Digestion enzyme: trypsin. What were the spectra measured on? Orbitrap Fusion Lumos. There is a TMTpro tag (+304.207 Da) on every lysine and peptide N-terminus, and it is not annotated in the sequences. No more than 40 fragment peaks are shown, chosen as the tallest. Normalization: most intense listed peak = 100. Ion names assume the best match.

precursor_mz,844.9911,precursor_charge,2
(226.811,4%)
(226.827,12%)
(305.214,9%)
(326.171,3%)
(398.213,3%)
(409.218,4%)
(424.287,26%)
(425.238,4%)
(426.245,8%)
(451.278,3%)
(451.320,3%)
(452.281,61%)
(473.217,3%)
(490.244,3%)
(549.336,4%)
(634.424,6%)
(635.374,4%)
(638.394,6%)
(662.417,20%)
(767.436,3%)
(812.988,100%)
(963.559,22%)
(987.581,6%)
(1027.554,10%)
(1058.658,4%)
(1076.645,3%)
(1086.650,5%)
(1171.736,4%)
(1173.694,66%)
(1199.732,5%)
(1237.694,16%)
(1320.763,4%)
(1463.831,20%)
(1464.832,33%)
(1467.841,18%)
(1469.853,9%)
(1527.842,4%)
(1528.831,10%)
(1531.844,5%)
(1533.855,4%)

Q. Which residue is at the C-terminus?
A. Arginine, R.

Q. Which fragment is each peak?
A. [(490.244, "y4"), (1027.554, "y9"), (1237.694, "y11"), (452.281, "b1"), (549.336, "b2"), (662.417, "b3"), (987.581, "b6"), (1086.650, "b7"), (1199.732, "b8"), (426.245, "y4-CH4SO"), (473.217, "y4-NH3"), (638.394, "y6-CH4SO"), (767.436, "y7-CH4SO"), (963.559, "y9-CH4SO"), (1076.645, "y10-CH4SO"), (1173.694, "y11-CH4SO"), (424.287, "a1"), (634.424, "a3"), (1058.658, "a7"), (1171.736, "a8"), (812.988, "p-CH4SO++"), (326.171, "PVE internal"), (425.238, "PVEV internal"), (635.374, "PLPVEV internal"), (305.214, "tag ion")]

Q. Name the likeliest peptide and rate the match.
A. FPLPVEVIPM(+15.99)AR - high